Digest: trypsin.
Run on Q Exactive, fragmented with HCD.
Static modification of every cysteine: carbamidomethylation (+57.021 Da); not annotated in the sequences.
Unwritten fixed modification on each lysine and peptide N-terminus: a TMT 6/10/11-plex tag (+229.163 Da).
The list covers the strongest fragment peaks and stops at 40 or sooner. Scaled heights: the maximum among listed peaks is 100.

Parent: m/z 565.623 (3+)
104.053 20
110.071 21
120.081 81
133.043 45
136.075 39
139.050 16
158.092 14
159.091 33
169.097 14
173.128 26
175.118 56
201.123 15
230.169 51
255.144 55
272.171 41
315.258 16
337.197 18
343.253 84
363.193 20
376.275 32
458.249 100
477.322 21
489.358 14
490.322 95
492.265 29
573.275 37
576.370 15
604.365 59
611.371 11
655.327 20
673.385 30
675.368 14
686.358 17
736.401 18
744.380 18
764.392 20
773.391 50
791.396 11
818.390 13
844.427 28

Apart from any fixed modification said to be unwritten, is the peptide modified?
None to report.

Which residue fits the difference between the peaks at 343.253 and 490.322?
Delta = 147.069; match: phenylalanine (F) (residue mass 147.068).

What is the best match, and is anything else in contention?
LFNCSASLDWPR
Certainty: high

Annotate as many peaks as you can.
- 120.08: immonium F
- 133.04: immonium C(cam)
- 158.09: y1-NH3
- 159.09: immonium W
- 173.13: int(SL-CO)
- 175.12: y1
- 201.12: int(SL)
- 230.17: tag ion
- 255.14: y2-NH3
- 272.17: y2
- 315.26: a1
- 343.25: b1
- 458.25: y3
- 490.32: b2
- 573.28: y4
- 576.37: a3
- 604.37: b3
- 686.36: y5
- 736.40: a4
- 764.39: b4
- 773.39: y6
- 844.43: y7

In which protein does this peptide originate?
Ribosomal biogenesis protein LAS1L (LAS1L, Q9Y4W2), residues 453 to 464.